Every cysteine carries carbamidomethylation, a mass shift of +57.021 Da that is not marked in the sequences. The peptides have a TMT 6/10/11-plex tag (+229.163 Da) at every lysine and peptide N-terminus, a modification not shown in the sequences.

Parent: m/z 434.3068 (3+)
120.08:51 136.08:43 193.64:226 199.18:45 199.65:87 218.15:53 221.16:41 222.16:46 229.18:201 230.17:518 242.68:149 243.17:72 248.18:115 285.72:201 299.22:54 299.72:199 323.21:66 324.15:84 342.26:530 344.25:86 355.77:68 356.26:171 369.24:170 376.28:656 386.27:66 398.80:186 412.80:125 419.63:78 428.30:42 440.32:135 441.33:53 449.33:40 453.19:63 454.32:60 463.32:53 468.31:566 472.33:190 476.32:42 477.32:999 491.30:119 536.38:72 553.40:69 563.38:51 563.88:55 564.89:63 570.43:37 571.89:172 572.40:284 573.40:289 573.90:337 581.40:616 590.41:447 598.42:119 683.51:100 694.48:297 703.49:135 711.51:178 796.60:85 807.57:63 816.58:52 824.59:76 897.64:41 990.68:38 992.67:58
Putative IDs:
#1 RVLLLTK: 0.99
Mods: only the fixed ones
Chemical formula: C55[13C]8H115N13[15N]2O13
Theoretical neutral mass: 1299.9008 Da
Cleavages seen: 6 of 6
Protein: Mitotic spindle assembly checkpoint protein MAD1 (MAD1L1, Q9Y6D9)
Stretches of unproven order: none
Peaks accounted for: [(477.32, "y2"), (376.28, "y1"), (581.40, "b3-NH3"), (468.31, "b2-NH3"), (230.17, "tag ion"), (590.41, "y3"), (694.48, "b4-NH3"), (572.40, "y3-H2O"), (193.64, "b1²⁺"), (299.72, "b3²⁺"), (711.51, "b4"), (356.26, "b4²⁺"), (703.49, "y4"), (412.80, "b5²⁺"), (598.42, "b3"), (683.51, "a4"), (796.60, "a5"), (824.59, "b5"), (243.17, "b2²⁺"), (386.27, "b1"), (807.57, "b5-NH3"), (454.32, "b6-H2O²⁺"), (463.32, "b6²⁺"), (816.58, "y5"), (428.30, "p-H2O³⁺"), (897.64, "y6-H2O"), (570.43, "a3")]

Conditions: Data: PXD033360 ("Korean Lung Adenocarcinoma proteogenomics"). The origin of the sample is Homo sapiens. Conditions of this sample: material: lung tissue; clinical group: never-smoker lung adenocarcinoma without EGFR or ALK alteration; extract: tryptic peptides, high-pH reversed-phase fraction, global proteome; fraction: 10. The protease here was trypsin. Data were collected with HCD fragmentation on Q Exactive.